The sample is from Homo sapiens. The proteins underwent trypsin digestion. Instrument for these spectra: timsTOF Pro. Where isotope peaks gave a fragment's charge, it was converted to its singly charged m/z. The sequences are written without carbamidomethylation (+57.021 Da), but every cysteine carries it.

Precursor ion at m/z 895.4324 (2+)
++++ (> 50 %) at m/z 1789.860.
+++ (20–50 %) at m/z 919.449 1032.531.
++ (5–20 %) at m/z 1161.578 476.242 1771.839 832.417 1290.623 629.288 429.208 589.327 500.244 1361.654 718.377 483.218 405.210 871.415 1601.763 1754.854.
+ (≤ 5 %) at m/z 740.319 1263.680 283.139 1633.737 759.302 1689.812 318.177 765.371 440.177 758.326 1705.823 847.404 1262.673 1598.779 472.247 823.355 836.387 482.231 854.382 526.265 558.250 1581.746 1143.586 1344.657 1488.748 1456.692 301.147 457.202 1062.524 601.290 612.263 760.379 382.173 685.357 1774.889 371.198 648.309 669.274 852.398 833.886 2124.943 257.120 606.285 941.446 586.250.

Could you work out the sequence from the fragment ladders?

Precursor m/z = 895.4324, charge = 2+, neutral mass = 1788.850 Da.

y series | from C-terminus | start H2O + H+ (19.018):
y 405.210: +386.192 = a gap of unknown composition
y 476.242: +71.032 = A
y 589.327: +113.085 = L/I
y 718.377: +129.050 = E
y 832.417: +114.040 = N
y 919.449: +87.032 = S
y 1032.531: +113.082 = L/I
y 1161.578: +129.047 = maybe E
y 1290.623: +129.045 = E
y 1361.654: +71.031 = A
From the last y ion to the intact peptide (MH+): 428.20 = a gap of unknown composition

Starting from a proton (1.007), the b series reads from the N-terminus:
b 301.147: +300.140 = tentatively H + Y, or N + W, order unknown
b 429.208: +128.061 = Q
b 500.244: +71.036 = A
b 629.288: +129.044 = E
b 758.326: +129.038 = maybe E
b 871.415: +113.089 = L/I

Partial sequence: <300.140>QAE<129.038>LSNELA<386.192>. Any L could be I.

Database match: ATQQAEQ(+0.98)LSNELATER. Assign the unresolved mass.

300.140 = ATQ (calculated 300.143)
129.038 = Q(+0.98) (calculated 129.043)
386.192 = TER (calculated 386.191)
Its calculated mass is 1788.849 Da, and the precursor gives 1788.850.

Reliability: near certain
Assignments: 1789.860 = prec | 919.449 = y8 | 1032.531 = y9 | 1161.578 = y10 | 476.242 = y4 | 832.417 = y7 | 1290.623 = y11 | 629.288 = b6 | 429.208 = b4 | 589.327 = y5 | 500.244 = b5 | 1361.654 = y12 | 718.377 = y6 | 483.218 = b5-NH3 | 405.210 = y3 | 871.415 = b8 | 740.319 = b7-H2O | 283.139 = b3-H2O | 758.326 = b7 | 482.231 = b5-H2O | 854.382 = b8-NH3 | 1143.586 = y10-H2O | 301.147 = b3 | 457.202 = internal QQAE | 601.290 = a6 | 612.263 = b6-NH3